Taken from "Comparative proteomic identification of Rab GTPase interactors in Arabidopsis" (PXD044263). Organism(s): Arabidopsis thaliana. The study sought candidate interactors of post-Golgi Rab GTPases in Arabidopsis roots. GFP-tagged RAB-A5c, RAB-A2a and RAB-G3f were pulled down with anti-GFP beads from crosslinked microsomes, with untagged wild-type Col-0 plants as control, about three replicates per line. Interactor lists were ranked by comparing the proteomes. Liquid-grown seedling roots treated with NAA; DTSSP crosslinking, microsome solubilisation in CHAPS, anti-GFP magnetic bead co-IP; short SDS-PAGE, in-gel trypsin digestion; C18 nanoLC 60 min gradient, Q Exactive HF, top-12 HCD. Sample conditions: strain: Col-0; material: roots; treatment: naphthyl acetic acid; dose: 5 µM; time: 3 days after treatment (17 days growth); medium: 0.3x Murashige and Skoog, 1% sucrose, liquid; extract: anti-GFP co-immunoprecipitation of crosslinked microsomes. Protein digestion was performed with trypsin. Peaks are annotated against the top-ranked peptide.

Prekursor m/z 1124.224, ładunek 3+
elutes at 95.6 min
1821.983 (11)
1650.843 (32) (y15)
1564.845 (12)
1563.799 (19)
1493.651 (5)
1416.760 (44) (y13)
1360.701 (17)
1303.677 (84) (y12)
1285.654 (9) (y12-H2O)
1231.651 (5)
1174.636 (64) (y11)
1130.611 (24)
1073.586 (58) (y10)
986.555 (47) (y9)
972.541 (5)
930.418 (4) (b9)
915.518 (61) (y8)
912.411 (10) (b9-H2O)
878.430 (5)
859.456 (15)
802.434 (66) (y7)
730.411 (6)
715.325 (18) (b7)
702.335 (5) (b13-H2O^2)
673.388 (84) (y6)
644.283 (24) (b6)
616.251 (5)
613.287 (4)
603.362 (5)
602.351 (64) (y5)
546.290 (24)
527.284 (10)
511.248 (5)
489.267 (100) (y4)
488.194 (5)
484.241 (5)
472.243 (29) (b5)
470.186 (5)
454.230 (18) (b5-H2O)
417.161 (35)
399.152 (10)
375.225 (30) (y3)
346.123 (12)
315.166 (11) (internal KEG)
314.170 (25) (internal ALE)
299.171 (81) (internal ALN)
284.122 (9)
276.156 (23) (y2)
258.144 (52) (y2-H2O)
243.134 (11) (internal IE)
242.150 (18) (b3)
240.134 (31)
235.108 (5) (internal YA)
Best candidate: AVATED[Carbamidomethyl]AQSYAEKEGLSFIETSALEALNVEK
Posterior probability: 70%